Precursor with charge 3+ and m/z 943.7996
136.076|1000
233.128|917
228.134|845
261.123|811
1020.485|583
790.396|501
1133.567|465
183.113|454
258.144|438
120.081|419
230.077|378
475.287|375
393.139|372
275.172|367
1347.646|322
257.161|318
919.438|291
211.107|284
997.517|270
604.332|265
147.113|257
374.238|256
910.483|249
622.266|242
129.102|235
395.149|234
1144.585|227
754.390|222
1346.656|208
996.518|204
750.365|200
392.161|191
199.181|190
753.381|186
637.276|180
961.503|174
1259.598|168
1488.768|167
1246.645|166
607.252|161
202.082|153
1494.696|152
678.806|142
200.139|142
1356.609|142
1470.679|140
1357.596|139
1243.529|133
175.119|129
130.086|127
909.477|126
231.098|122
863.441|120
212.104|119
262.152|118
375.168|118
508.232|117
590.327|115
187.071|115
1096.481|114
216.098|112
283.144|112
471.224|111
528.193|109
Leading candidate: INPYMTNPC[Carbamidomethyl]HIELILTEGEETVQK
Chance of being right: 99%
Next best: none
Mods: carbamidomethylation on C9; Chemical formula: C123H197N31O41S2; Mass error: +1.6 ppm; Intensity explained: 63%; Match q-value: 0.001; Protein: Large ribosomal subunit protein uL22 (rpl17, Q6MY48); Residues: 143-166; Species: Aspergillus fumigatus; Precursor neutral mass: 2828.377 Da; Residues the ladder does not order: I1-N2, P3-I11, E12-L13, G18-E19
Identified fragments:
y1-H2O+ 129.102
y1-NH3+ 130.086
Y immonium 136.076
y1+ 147.113
int. EG 187.071
a2+ 200.139
b2-NH3+ 211.107
int. NP 212.104
int. TN 216.098
b2+ 228.134
int. TE 231.098
int. PY-CO 233.128
y2-H2O+ 257.161
y2-NH3+ 258.144
int. PY 261.123
y2+ 275.172
y3+ 374.238
int. NPY 375.168
int. PYM 392.161
int. PC[Carbamidomethyl]H 395.149
b4-NH3+ 471.224
y4+ 475.287
int. PC[Carbamidomethyl]HI 508.232
y5+ 604.332
int. PYMTN 607.252
int. PC[Carbamidomethyl]HIE 637.276
int. PC[Carbamidomethyl]HIEL 750.365
y7+ 790.396
y8+ 919.438
y9+ 1020.485
y10+ 1133.567
y11+ 1246.645
y13+ 1488.768

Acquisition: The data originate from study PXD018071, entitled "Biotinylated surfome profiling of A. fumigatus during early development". Organism(s): Aspergillus fumigatus CEA10. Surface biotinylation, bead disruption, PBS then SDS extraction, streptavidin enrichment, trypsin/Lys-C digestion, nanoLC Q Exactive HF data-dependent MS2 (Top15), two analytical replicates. The sample: strain: CEA10; extract: SDS buffer extract. For digestion, trypsin was used. Instrument: Q Exactive HF.